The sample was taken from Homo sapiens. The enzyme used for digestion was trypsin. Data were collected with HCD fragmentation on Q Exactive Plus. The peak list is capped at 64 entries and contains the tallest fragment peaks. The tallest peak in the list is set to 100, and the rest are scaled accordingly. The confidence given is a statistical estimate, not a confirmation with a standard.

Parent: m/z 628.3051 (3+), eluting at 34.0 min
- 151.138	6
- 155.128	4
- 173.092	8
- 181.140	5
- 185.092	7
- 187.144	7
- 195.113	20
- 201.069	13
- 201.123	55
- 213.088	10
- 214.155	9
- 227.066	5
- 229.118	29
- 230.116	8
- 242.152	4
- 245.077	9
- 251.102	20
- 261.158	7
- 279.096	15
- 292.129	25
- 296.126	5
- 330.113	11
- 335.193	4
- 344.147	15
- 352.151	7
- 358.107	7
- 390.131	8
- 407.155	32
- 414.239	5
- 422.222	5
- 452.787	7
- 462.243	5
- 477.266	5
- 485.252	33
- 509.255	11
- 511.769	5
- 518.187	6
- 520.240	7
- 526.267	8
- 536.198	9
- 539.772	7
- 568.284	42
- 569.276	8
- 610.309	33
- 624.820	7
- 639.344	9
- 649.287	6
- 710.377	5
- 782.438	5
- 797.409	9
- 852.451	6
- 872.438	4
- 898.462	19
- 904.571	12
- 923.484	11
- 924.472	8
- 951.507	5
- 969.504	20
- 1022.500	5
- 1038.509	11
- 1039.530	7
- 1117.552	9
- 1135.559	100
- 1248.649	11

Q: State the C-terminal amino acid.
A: Lysine, i.e. K.

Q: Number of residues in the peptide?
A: Residue count: 16.

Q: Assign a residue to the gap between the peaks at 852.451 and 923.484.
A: Observed difference: 71.033. Matching residue: alanine (A). Residue mass: 71.037.

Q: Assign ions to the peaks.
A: 185.092 internal-PD-CO; 201.123 a2+; 213.088 internal-PD; 214.155 internal-QL-CO; 227.066 internal-ED-H2O; 229.118 b2+; 242.152 internal-QL; 245.077 internal-ED; 251.102 internal-DY-CO; 279.096 internal-DY; 292.129 internal-YQ; 335.193 y3+; 344.147 b3+; 407.155 internal-DYQ; 422.222 y4+; 462.243 y8++; 509.255 y5+; 520.240 internal-DYQL; 526.267 internal-PDAK(+114.04); 536.198 internal-EDYQ; 568.284 y10++; 610.309 y6+; 624.820 y11++; 852.451 y7+; 923.484 y8+; 1038.509 y9+; 1117.552 y10-H2O+; 1135.559 y10+; 1248.649 y11+

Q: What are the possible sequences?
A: VEDYQLPDAK(+114.04)TSSSTK - 0.99